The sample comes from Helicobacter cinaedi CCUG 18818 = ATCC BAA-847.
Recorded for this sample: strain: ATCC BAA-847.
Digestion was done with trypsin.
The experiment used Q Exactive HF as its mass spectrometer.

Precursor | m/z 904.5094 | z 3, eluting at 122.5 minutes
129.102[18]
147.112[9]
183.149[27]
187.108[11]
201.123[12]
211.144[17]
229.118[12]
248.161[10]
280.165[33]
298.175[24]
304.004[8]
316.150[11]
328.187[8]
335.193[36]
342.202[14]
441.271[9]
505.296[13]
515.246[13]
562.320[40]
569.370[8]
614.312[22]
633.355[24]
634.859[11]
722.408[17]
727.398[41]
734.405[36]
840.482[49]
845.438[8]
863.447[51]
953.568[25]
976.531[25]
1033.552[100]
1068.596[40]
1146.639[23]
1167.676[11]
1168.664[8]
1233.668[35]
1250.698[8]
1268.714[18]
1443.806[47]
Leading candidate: GDVKDVLLLDVTPLSLGIETAGGISTK (0.99)
PTMs: none
Formula: C120H207N29O41
Calculated mass: 2710.5004 Da
Precursor mass error: +2.2 ppm
Intensity explained: 95%
Cleavages seen: 19 of 26
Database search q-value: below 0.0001
Protein match: Chaperone protein DnaK (dnaK, A0AAI8MM49)
Protein's organism: Helicobacter cinaedi
Residues the ladder does not order: G1-D5, V11-T12, P13-L14, G23-I24
Labelled peaks: 147.11 [y(1)]; 248.16 [y(2)]; 335.19 [y(3)]; 505.30 [y(5)]; 562.32 [y(6)]; 633.36 [y(7)]; 734.41 [y(8)]; 863.45 [y(9)]; 976.53 [y(10)]; 1033.55 [y(11)]; 1146.64 [y(12)]; 1233.67 [y(13)]; 1443.81 [y(15)]; 722.41 [y(15)^2]; 515.25 [b(5)]; 614.31 [b(6)]; 727.40 [b(7)]; 840.48 [b(8)]; 953.57 [b(9)]; 1068.60 [b(10)]; 1268.71 [b(12)]; 634.86 [b(12)^2]; 129.10 [y(1)-H2O]; 845.44 [y(9)-H2O]; 1250.70 [b(12)-H2O]; 183.15 [PL-CO internal]; 201.12 [VT internal]; 211.14 [PL internal]; 229.12 [LD internal]; 280.17 [VTP-H2O internal]; 298.18 [VTP internal]; 316.15 [DVT internal]; 328.19 [DVL internal]; 342.20 [LLD internal]; 441.27 [DVLL internal]